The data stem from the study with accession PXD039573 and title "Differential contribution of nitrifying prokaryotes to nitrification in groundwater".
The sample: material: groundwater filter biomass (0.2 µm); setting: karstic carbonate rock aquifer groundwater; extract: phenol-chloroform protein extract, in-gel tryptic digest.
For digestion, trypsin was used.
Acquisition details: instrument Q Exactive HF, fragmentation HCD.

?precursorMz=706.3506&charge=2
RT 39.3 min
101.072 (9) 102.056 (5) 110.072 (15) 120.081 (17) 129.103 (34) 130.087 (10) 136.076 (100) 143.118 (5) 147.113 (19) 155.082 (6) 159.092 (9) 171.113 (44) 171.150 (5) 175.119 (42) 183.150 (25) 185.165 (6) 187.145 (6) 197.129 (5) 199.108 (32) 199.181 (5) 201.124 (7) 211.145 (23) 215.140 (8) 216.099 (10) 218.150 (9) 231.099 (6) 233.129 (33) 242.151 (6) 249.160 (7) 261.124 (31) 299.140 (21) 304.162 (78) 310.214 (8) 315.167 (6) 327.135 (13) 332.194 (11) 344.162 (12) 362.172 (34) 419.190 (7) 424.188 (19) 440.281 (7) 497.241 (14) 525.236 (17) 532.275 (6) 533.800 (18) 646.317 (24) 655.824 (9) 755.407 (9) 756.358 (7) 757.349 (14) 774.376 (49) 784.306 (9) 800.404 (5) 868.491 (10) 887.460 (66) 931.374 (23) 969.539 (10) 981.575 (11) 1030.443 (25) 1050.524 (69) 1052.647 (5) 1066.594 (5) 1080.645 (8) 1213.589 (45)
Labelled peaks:
* 175.119 = y1 +R
* 304.162 = y2 +E
* 419.190 = y3 +D
* 532.275 = y4 +L
* 646.317 = y5 +N
* 774.376 = y6 +Q
* 887.460 = y7 +I
* 1050.524 = y8 +Y
* 1213.589 = y9 +Y
* 655.824 = y10++ +P
* 199.108 = b2 +TP
* 362.172 = b3 +Y
* 525.236 = b4 +Y
* 756.358 = y6-H2O
* 757.349 = y6-NH3
* 344.162 = b3-H2O
* 171.113 = a2
* 497.241 = a4
* 233.129 = internal PY-CO
* 242.151 = internal IQ
* 261.124 = internal PY
* 299.140 = internal YY-CO
* 327.135 = internal YY
* 424.188 = internal PYY
* 101.072 = Q immonium
* 102.056 = E immonium
* 136.076 = Y immonium
First choice: TPYYIQNLDER
Estimated probability: 0.99
Elemental formula: C63H94N16O21; Calculated monoisotopic mass: 1410.6779 Da; Precursor mass error: +6.2 ppm; Explained intensity: 66%; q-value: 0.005; Precursor neutral mass: 1410.687 Da; Peptide ends: one end was not made by the enzyme